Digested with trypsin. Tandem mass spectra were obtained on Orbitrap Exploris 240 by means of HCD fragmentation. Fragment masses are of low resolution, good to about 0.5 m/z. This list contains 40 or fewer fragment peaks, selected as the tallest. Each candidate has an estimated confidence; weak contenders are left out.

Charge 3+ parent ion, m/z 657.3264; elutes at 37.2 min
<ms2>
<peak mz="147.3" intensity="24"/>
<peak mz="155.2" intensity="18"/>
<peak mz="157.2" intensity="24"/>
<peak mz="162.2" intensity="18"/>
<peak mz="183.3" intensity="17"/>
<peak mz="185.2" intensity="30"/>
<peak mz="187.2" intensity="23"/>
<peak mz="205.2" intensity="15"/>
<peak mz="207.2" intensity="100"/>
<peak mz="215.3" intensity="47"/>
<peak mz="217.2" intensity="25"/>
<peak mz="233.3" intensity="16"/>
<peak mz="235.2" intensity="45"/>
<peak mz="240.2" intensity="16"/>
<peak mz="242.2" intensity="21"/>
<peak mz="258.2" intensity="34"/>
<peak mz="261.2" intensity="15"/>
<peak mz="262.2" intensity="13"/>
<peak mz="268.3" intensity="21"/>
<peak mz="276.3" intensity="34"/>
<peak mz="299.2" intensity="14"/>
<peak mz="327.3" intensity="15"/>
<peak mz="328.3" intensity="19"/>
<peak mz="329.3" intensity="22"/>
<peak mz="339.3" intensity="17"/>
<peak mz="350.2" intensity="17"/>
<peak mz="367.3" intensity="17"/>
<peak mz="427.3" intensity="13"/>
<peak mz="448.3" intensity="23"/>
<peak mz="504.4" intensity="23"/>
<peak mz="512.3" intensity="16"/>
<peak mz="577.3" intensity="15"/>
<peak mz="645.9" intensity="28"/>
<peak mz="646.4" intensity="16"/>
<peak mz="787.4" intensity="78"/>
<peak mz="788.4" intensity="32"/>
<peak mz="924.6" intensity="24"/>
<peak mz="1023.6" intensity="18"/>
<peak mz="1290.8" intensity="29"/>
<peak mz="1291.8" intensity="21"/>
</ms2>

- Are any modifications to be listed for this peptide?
  No, there is none to report.

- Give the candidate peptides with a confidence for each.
  FSFGGPSPGIVHPLEGDEK
ID confidence: 0.99

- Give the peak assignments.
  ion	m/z
y1	147.3
a2	207.2
b2-H2O	217.2
b2	235.2
y2-H2O	258.2
y2	276.3
y4	448.3
y9 2+	512.3
y5	577.3
y12 2+	645.9
y7	787.4
y7 iso1	788.4
y8	924.6
y9	1023.6
y12	1290.8
y12 iso1	1291.8

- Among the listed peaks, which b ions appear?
  b2.

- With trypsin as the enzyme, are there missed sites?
  None were missed.

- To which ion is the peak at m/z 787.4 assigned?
  The peak at m/z 787.4 is assigned to y7, which represents the last 7 residues (PLEGDEK), charge 1+.